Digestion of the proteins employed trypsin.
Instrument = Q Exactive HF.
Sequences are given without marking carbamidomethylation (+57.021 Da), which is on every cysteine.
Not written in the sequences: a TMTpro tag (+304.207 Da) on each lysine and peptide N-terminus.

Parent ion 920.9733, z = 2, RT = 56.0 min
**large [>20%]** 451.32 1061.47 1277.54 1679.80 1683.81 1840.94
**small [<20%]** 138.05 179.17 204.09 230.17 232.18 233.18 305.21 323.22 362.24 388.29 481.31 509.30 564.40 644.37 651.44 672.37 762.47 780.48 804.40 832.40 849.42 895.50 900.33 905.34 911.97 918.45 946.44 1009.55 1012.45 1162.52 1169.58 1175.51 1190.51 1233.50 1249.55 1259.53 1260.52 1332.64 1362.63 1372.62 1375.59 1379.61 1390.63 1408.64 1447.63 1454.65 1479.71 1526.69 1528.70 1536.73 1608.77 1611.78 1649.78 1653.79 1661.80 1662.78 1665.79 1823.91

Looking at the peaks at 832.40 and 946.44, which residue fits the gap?
The interval measures 114.04 and matches asparagine (N), residue mass 114.04.

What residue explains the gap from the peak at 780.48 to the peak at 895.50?
The gap equals 115.02 and corresponds to aspartate (D), which has a residue mass of 115.03.

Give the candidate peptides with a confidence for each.
GFYCNDESIK
Confidence: 0.99

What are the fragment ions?
305.21 [whole tag] | 362.24 [b1] | 451.32 [y1] | 481.31 [a2] | 509.30 [b2] | 564.40 [y2] | 644.37 [a3] | 651.44 [y3] | 672.37 [b3] | 762.47 [y4-H2O] | 780.48 [y4] | 804.40 [a4] | 832.40 [b4] | 895.50 [y5] | 911.97 [parent-H2O++] | 918.45 [a5] | 946.44 [b5] | 1009.55 [y6] | 1061.47 [b6] | 1162.52 [a7] | 1169.58 [y7] | 1190.51 [b7] | 1249.55 [a8] | 1259.53 [b8-H2O] | 1260.52 [b8-NH3] | 1277.54 [b8] | 1332.64 [y8] | 1362.63 [a9] | 1372.62 [b9-H2O] | 1390.63 [b9] | 1479.71 [y9] | 1840.94 [parent]